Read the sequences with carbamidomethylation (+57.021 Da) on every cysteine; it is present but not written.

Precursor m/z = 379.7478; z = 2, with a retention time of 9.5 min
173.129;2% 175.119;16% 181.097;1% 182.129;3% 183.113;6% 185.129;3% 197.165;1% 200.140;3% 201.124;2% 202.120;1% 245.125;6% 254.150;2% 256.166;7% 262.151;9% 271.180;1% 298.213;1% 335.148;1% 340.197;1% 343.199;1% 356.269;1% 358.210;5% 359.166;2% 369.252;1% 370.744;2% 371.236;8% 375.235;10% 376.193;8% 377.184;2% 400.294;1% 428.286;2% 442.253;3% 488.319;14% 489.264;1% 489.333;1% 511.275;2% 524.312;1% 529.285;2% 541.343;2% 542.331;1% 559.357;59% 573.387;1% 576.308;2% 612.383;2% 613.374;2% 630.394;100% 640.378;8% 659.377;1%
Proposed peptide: KAALLSR
Estimated confidence: confident, 99%
Runners-up: n/a
Modified residues: none
Theoretical neutral mass: 757.4810 Da
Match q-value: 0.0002
Measured neutral mass: 757.481 Da
Residues whose order the peaks leave open: none
Peak labels: {"internal LS-CO": 173.129, "y1": 175.119, "b2-H2O": 182.129, "b2-NH3": 183.113, "internal AL": 185.129, "b2": 200.140, "internal LS": 201.124, "y2-NH3": 245.125, "b3-NH3": 254.150, "internal AAL": 256.166, "y2": 262.151, "b3": 271.180, "internal ALL": 298.213, "y3-NH3": 358.210, "internal AALL": 369.252, "precursor-H2O 2+": 370.744, "precursor-NH3 2+": 371.236, "y3": 375.235, "y4": 488.319, "y5-H2O": 541.343, "y5-NH3": 542.331, "y5": 559.357, "y6-H2O": 612.383, "y6-NH3": 613.374, "y6": 630.394}

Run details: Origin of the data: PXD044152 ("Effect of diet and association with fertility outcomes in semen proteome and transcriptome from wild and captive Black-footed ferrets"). The sample was prepared from Mustela nigripes. The proteins were cleaved with trypsin.